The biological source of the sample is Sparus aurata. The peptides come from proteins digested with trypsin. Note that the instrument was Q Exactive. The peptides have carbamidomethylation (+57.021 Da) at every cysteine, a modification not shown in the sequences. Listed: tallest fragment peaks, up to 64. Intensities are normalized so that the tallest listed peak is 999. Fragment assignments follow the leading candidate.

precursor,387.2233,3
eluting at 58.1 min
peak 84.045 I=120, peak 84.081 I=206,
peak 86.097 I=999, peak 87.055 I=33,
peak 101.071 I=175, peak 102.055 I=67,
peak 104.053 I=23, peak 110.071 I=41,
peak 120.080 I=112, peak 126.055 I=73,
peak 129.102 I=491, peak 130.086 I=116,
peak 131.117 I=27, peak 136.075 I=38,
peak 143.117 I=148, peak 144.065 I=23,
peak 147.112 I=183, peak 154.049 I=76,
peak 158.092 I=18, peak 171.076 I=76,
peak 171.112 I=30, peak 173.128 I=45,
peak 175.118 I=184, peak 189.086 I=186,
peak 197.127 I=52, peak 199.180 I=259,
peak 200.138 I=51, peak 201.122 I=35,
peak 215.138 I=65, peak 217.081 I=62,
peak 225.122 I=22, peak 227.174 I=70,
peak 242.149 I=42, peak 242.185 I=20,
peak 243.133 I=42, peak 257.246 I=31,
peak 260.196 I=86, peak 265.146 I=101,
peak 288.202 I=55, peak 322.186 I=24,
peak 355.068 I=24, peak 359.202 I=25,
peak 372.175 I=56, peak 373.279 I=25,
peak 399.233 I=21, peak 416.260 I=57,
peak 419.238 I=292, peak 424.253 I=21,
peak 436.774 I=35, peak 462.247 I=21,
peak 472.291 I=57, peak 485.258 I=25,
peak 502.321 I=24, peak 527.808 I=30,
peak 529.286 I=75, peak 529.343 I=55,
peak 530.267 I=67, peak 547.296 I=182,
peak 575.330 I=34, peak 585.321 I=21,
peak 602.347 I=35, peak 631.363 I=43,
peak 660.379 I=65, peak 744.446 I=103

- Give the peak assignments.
  147.11 = y1, 260.20 = y2, 373.28 = y3, 502.32 = y4, 631.36 = y5, 744.45 = y6, 436.77 = y7(2+), 472.29 = y8(2+), 217.08 = b2, 129.10 = y1-H2O, 130.09 = y1-NH3, 242.19 = y2-H2O, 527.81 = y9-H2O(2+), 189.09 = a2, 372.18 = int(LEE), 485.26 = int(LEEI), 84.05 = imm. E-H2O, 84.08 = imm. K-NH3, 86.10 = imm. L/I, 102.06 = imm. E

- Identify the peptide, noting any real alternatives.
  {"SEAKLEEILK": 0.99}

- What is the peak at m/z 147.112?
  Peak m/z 147.112 -> y1: the last residue (K), charge 1+.

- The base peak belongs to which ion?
  The peak at m/z 86.097 is assigned to imm. L/I, which represents the immonium ion of leucine or isoleucine.

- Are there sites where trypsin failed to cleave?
  The count is 1, after K4.

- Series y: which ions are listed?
  y1, y2, y3, y4, y5, y6, y7 and y8.